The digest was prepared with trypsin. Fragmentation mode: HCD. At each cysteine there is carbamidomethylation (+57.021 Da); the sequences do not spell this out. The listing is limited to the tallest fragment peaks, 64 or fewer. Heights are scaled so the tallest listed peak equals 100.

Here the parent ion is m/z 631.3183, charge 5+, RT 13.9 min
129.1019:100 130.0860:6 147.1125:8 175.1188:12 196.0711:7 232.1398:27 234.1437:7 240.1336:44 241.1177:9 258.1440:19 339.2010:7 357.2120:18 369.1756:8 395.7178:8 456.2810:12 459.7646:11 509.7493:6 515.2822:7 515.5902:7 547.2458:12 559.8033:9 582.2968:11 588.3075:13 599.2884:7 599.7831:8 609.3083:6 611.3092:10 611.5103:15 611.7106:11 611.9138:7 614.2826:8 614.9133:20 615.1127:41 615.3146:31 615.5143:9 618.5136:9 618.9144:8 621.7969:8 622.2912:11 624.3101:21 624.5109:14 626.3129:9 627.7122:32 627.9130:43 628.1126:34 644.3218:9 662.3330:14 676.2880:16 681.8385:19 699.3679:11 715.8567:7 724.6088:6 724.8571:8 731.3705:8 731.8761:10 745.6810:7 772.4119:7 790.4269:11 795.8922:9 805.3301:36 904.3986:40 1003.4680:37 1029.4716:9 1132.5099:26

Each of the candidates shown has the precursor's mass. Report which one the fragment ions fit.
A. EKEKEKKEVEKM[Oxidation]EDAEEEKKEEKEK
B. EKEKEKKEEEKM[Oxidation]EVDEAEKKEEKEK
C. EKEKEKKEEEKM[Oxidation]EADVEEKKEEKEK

B

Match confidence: confident, 99%
Peak identities: 129.10 -> y1-H2O; 130.09 -> y1-NH3; 147.11 -> y1; 240.13 -> b2-H2O; 241.12 -> b2-NH3; 258.14 -> b2; 369.18 -> b3-H2O; 395.72 -> y6^2; 459.76 -> y7^2; 515.28 -> b4; 559.80 -> y9^2; 615.31 -> y10-H2O^2; 618.51 -> prec-CH4SO^5; 626.31 -> b5-H2O; 627.71 -> prec-H2O^5; 627.91 -> prec-NH3^5; 628.11 -> prec-NH3^5 isotope; 644.32 -> b5; 662.33 -> y5; 681.84 -> y11^2; 699.37 -> b11-H2O^2; 731.37 -> y12^2; 731.88 -> y12^2 isotope; 745.68 -> b18^3; 772.41 -> b6; 790.43 -> y6; 795.89 -> y13^2